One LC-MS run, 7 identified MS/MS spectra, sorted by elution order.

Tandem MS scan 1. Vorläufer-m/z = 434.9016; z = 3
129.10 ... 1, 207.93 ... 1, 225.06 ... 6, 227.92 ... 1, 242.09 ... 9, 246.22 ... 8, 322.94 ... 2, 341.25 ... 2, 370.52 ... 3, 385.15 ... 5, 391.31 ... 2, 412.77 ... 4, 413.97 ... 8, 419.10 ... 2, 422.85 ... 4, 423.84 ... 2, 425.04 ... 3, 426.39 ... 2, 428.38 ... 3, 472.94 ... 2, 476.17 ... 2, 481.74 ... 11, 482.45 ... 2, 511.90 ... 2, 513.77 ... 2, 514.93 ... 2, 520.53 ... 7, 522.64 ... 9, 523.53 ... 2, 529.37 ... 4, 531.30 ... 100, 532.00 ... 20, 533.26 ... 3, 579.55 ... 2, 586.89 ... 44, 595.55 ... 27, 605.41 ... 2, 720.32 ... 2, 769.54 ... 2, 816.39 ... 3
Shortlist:
- IQVNKDETEVK (prob. 99%)
Formula: C55H95N15O21
Share of listed intensity explained: 60%
Marked peaks: {"y2+": 246.22, "y4+": 476.17, "y6+": 720.32, "y7++": 425.04, "y8++": 481.74, "y9++": 531.30, "y10++": 595.55, "b2+": 242.09, "b3+": 341.25, "b7++": 413.97, "b9++": 529.37, "b2-NH3+": 225.06, "y9-H2O++ or y9-NH3++": 522.64}

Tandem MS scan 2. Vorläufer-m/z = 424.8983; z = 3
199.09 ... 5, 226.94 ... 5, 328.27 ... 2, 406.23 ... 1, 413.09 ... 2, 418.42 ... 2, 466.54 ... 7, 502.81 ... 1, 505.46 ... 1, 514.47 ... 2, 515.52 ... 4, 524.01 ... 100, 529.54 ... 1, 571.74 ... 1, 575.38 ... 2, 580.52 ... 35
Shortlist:
- LLDNNKAEVEK (prob. 90%)
Formula: C54H93N15O20
Share of listed intensity explained: 89%
Marked peaks: {"y8++": 466.54, "y9++": 524.01, "y10++": 580.52, "b2+": 226.94, "a2+": 199.09}

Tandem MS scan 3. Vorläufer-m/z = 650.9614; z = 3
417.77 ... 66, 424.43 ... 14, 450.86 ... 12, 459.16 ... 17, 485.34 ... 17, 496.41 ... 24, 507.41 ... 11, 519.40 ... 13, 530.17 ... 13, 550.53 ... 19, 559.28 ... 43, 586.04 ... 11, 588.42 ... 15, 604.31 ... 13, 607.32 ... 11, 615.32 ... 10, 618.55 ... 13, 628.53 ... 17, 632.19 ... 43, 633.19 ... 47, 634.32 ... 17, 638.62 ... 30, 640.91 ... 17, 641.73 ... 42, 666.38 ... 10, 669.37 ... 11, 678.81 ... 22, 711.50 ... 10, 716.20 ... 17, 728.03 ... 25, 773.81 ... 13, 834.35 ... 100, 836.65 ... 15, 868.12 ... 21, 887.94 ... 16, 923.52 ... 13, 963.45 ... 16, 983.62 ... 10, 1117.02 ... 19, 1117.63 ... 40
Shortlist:
- ASDANADAGSQEPAAVDFSK (prob. 90%)
Formula: C80H123N23O34
Share of listed intensity explained: 44%
Marked peaks: {"y4+": 496.41, "y6+": 666.38, "y8+": 834.35, "y8++": 417.77, "y9+": 963.45, "y12++": 618.55, "y14++": 711.50, "b5+": 459.16, "b6+": 530.17, "b8+": 716.20, "b12+": 1117.63, "b12++": 559.28, "b15++": 678.81}

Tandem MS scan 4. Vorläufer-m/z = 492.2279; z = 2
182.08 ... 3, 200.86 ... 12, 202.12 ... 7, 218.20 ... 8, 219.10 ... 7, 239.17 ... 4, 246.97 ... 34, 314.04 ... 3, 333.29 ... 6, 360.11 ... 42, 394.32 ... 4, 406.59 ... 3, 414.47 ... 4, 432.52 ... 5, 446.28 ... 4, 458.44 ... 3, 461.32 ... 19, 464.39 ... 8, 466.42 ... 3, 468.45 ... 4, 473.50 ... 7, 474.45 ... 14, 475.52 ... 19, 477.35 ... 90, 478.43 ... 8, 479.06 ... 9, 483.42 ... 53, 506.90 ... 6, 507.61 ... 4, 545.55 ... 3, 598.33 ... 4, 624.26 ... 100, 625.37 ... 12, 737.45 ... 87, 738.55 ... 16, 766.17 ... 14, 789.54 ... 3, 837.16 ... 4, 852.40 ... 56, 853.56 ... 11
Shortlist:
- MDLFGSDAK (prob. 99%)
Formula: C42H66N10O15S
Share of listed intensity explained: 77%
Marked peaks: {"y2+": 218.20, "y3+": 333.29, "y5+": 477.35, "y5++": 239.17, "y6+": 624.26, "y7+": 737.45, "y8+": 852.40, "b2+": 246.97, "b3+": 360.11, "b7+": 766.17, "b8+": 837.16, "parent-H2O++": 483.42, "y5+ M+1": 478.43, "y6+ M+1": 625.37, "y7+ M+1": 738.55, "y8+ M+1": 853.56}

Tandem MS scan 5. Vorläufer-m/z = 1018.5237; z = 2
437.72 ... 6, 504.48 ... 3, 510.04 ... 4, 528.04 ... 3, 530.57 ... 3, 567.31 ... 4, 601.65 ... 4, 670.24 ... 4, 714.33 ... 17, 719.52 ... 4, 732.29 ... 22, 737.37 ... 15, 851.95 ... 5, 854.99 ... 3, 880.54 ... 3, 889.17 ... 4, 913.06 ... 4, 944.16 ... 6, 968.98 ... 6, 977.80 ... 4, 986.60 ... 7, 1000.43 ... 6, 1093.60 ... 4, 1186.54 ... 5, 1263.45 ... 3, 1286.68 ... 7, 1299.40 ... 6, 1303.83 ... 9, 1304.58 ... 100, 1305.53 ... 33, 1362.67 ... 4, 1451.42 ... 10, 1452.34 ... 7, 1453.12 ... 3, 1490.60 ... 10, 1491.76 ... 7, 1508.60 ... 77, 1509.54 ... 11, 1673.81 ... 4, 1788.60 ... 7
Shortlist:
- VLDTVGFPDELIM(ox)NLDTK (prob. 99%)
Formula: C90H146N20O31S
Share of listed intensity explained: 82%
Marked peaks: {"y6+": 737.37, "y11+": 1304.58, "y12+": 1451.42, "y13+": 1508.60, "y15++": 854.99, "y17++": 968.98, "b5+": 528.04, "b7+": 732.29, "b9+": 944.16, "b11+": 1186.54, "b12+": 1299.40, "b15+": 1673.81, "b16+": 1788.60, "y11-H2O+": 1286.68, "y13-H2O+": 1490.60, "b5-H2O+": 510.04, "b6-H2O+": 567.31, "b7-H2O+": 714.33, "y11+ M+1": 1305.53, "y12+ M+1": 1452.34, "y13-H2O+ M+1": 1491.76, "y13+ M+1": 1509.54}

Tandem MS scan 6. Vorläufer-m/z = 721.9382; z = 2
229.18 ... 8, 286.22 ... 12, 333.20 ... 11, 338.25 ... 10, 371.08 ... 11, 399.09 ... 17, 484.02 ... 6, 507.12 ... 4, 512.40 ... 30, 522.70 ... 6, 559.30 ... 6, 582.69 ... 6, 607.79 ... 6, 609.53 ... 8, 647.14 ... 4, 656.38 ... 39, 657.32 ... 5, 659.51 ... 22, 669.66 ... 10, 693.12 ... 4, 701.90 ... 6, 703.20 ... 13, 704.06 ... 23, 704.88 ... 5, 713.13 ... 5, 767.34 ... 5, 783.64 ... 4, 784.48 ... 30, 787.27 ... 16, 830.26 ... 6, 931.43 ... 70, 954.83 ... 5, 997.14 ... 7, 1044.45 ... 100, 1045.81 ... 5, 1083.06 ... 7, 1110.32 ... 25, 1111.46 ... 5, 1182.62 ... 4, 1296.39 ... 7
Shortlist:
- DIGILFQPILSVK (prob. 99%)
Formula: C69H115N15O18
Share of listed intensity explained: 73%
Marked peaks: {"y3+": 333.20, "y5+": 559.30, "y6+": 656.38, "y7+": 784.48, "y8+": 931.43, "y9+": 1044.45, "y9++": 522.70, "y11++": 607.79, "b3+": 286.22, "b4+": 399.09, "b5+": 512.40, "b6+": 659.51, "b7+": 787.27, "b10+": 1110.32, "y7-NH3+": 767.34, "a4+": 371.08, "y6+ M+1": 657.32, "b10+ M+1": 1111.46}

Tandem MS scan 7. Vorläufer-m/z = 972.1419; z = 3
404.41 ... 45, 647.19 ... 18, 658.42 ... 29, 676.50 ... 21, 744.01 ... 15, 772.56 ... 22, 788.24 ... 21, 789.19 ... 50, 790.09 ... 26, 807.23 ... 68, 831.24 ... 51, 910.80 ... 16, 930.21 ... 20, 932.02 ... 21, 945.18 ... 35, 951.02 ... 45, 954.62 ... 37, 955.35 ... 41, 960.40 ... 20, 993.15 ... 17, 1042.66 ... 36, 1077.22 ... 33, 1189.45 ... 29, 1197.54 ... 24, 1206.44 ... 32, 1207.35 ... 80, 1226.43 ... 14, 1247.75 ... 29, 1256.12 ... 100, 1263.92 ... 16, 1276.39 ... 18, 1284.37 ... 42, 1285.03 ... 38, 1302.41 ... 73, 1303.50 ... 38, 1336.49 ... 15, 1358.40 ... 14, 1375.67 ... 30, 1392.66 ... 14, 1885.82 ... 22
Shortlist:
- VPAGTSM(ox)TDEALLSM(ox)DWFVDNVVGSLK (prob. 90%)
Formula: C127H200N30O44S2
Share of listed intensity explained: 52%
Marked peaks: {"y4+": 404.41, "y8+": 831.24, "y9+": 930.21, "y14++": 807.23, "y17++": 955.35, "b12+": 1189.45, "b13+": 1302.41, "b18++": 993.15, "b19++": 1042.66, "b22++": 1206.44, "b23++": 1256.12, "b24++": 1284.37, "b22-H2O++": 1197.54, "b26-H2O++": 1375.67, "y10+ or y19++": 1077.22, "b13+ M+1": 1303.50}

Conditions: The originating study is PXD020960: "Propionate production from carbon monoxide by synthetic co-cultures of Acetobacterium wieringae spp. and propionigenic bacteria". Species in the dataset: Acetobacterium wieringae and Anaerotignum neopropionicum DSM 3847. Sample details: strain: Acetobacterium wieringae strain JM + Anaerotignum neopropionicum DSM 3847; material: cell pellet; treatment: carbon monoxide with 20 mM acetate; medium: basal medium with 1 mM formate, 0.1 g/L yeast extract, 20 mM acetate, CO/N2/CO2 (50:30:20) headspace; time: day 15; extract: SDS lysate, in-gel trypsin digest; fraction: gel slice 3. The sample was digested using trypsin. Fragmentation: CID; instrument: LTQ Orbitrap. Fragments were measured at unit resolution, so match them within 0.5 m/z.